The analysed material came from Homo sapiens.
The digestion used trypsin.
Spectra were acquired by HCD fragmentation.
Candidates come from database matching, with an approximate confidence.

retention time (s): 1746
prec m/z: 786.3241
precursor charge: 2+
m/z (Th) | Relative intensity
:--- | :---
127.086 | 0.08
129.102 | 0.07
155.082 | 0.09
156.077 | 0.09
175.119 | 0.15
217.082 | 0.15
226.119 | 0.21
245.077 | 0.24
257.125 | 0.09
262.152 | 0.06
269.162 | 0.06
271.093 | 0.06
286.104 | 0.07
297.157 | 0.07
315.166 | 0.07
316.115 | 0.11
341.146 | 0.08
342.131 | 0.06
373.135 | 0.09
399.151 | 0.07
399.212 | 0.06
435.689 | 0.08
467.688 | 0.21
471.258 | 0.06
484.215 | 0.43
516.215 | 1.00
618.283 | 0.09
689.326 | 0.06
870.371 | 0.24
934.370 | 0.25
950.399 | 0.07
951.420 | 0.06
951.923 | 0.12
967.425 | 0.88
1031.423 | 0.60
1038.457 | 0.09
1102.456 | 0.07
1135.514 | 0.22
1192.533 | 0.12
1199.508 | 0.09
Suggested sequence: DEAGPAPPC[+57.0215]M[+15.9949]MHSR [0.50]; DEAGPAPPC[+57.0215]MM[+15.9949]HSR [0.50]
The peaks do not settle the modification site.
Taxon: Homo sapiens | Precursor neutral mass: 1570.634 Da
Fragment annotation, taking the likeliest candidate:
* 516.22 = y8++
* 967.43 = y8-CH4SO
* 1031.42 = y8
* 484.22 = y8-CH4SO++
* 934.37 = y7
* 245.08 = b2
* 870.37 = y7-CH4SO
* 1135.51 = y10-CH4SO
* 467.69 = y7++
* 226.12 = int. AGP
* 217.08 = a2
* 175.12 = y1
* 1192.53 = y11-CH4SO
* 316.12 = b3
* 1038.46 = y9-CH4SO
* 373.14 = b4
* 155.08 = int. GP
* 1199.51 = y10
* 127.09 = int. GP-CO
* 435.69 = y7-CH4SO++
* 1102.46 = y9
* 297.16 = int. AGPA
* 262.15 = y2
* 399.21 = y3